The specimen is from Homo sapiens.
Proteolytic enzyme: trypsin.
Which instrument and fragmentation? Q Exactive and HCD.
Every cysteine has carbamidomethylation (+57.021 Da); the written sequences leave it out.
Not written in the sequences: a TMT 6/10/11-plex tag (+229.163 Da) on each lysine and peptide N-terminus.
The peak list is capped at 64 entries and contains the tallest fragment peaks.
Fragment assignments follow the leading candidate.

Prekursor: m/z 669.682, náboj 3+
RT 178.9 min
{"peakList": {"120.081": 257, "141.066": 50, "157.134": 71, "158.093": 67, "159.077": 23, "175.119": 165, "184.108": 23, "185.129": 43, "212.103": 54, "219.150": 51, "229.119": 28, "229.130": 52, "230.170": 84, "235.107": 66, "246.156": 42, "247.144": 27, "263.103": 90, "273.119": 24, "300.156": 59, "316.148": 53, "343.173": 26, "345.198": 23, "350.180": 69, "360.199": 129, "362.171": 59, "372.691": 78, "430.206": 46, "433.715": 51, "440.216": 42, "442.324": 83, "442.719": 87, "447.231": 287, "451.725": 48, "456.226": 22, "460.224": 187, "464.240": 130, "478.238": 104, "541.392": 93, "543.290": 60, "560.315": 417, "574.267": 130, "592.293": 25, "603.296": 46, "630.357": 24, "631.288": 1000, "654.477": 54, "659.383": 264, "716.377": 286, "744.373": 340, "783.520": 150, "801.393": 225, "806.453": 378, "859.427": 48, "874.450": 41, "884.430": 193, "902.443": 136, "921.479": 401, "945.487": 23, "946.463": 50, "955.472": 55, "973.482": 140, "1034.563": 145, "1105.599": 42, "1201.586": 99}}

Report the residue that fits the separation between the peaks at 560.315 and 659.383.
The spacing of 99.068 matches valine (V), whose residue mass is 99.068.

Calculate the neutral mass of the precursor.
(m/z − 1.00728) × 3 = 2006.024 Da.

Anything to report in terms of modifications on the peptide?
No, none to report.

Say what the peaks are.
{"120.08": "imm F", "141.07": "GT-H2O internal", "157.13": "AI-CO internal", "158.09": "y1-NH3", "159.08": "GT internal", "175.12": "y1", "185.13": "AI internal", "219.15": "FV-CO internal", "229.12": "ID internal", "229.13": "y2-NH3", "230.17": "intact tag", "235.11": "DF-CO internal", "246.16": "y2", "247.14": "FV internal", "263.10": "DF internal", "273.12": "SNA internal", "300.16": "AID internal", "343.17": "y3-NH3", "345.20": "b1", "360.20": "y3", "362.17": "DFV internal", "430.21": "y4-NH3", "447.23": "y4", "460.22": "b2", "543.29": "y5-NH3", "560.32": "y5", "574.27": "b3", "603.30": "a4", "631.29": "b4", "659.38": "y6", "716.38": "a5", "744.37": "b5", "801.39": "b6", "806.45": "y7", "874.45": "a7", "884.43": "b7-H2O", "902.44": "b7", "921.48": "y8", "945.49": "a8", "955.47": "b8-H2O", "973.48": "b8", "1034.56": "y9", "1105.60": "y10", "1201.59": "b10"}

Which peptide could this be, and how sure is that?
{"DDNGIGTAIDFVLSNAR": 0.99}

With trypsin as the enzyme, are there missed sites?
It has none.

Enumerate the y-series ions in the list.
y1, y2, y3, y4, y5, y6, y7, y8, y9 and y10.

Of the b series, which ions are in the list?
b1, b2, b3, b4, b5, b6, b7, b8 and b10.